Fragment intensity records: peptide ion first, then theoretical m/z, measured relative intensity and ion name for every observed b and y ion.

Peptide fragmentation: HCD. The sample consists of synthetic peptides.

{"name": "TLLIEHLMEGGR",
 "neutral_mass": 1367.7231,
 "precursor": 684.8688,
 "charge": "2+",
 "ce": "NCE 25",
 "m_z": [1194.619,1154.599,1137.597,1080.576,1041.515,951.533,928.431,820.493,799.388,707.409,662.329,634.345,577.803,570.350,549.245,521.261,464.719,441.307,418.204,400.198,328.223,289.162,215.139,175.119],
 "i": [2.00,24.00,1.00,11.00,37.99,6.00,68.02,16.00,52.98,14.00,26.00,9.00,100.00,10.00,26.00,37.99,8.00,12.00,9.00,8.00,52.98,14.00,45.00,3.00],
 "ion": ["b11","y10","b10","b9","y9","b8","y8","b7","y7","b6","y6","y11++","y10++","b5","y5","y9++","y8++","b4","y4","y7++","b3","y3","b2","y1"]}

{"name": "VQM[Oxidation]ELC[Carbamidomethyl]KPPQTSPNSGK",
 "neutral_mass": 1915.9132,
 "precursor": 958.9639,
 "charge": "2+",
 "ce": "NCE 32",
 "m_z": [1689.793,1626.761,1542.758,1415.666,1413.715,1300.631,1140.601,1012.506,915.453,909.430,905.422,845.400,818.400,813.884,777.327,771.883,707.361,690.342,617.296,589.294,504.212,502.262,375.170,291.166,228.134,204.134],
 "i": [3.00,3.00,4.00,5.00,8.00,14.00,10.00,100.00,13.00,4.00,3.00,14.00,4.00,3.00,6.00,3.00,3.00,6.00,6.00,14.00,12.00,31.01,7.00,7.00,12.00,3.00],
 "ion": ["y15","b14","y14","b12","y13","y12","y11","y10","y9","y16++","b7","y15++","y8","b14++","b6","y14++","y13++","y7","b5","y6","b4","y5","b3","y3","b2","y2"]}

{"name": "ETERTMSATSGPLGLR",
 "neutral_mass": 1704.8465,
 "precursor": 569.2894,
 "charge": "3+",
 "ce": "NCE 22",
 "m_z": [1151.500,1094.478,1007.446,958.532,906.399,871.500,835.361,800.462,748.329,738.385,699.415,617.289,612.383,576.253,555.361,547.743,504.227,458.309,453.703,436.253,418.184,400.735,350.211,345.224,306.695,278.184],
 "i": [10.00,6.00,14.00,8.00,35.01,6.00,11.00,34.01,8.00,11.00,100.00,2.00,91.02,6.00,95.02,8.00,26.00,6.00,13.00,6.00,7.00,32.01,26.00,17.00,20.00,47.00],
 "ion": ["b11","b10","b9","y10","b8","y9","b7","y8","b6","y14++","y7","b5","y6","b11++","y5","b10++","b9++","y4","b8++","y9++","b7++","y8++","y7++","y3","y6++","y5++"]}

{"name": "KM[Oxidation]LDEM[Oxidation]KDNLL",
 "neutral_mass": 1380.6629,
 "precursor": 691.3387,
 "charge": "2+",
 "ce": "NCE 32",
 "m_z": [1253.575,1106.540,1023.449,993.456,908.422,878.429,780.327,633.291,625.791,602.351,569.249,553.774,512.228,504.249,389.222,276.138,245.186,132.102],
 "i": [42.85,63.28,26.53,40.81,28.57,24.49,32.66,32.66,73.49,42.85,100.00,26.53,48.98,63.28,46.94,63.28,48.98,16.33],
 "ion": ["y10","y9","b8","y8","b7","y7","b6","b5","b10++","y5","b9++","y9++","b8++","b4","b3","b2","y2","y1"]}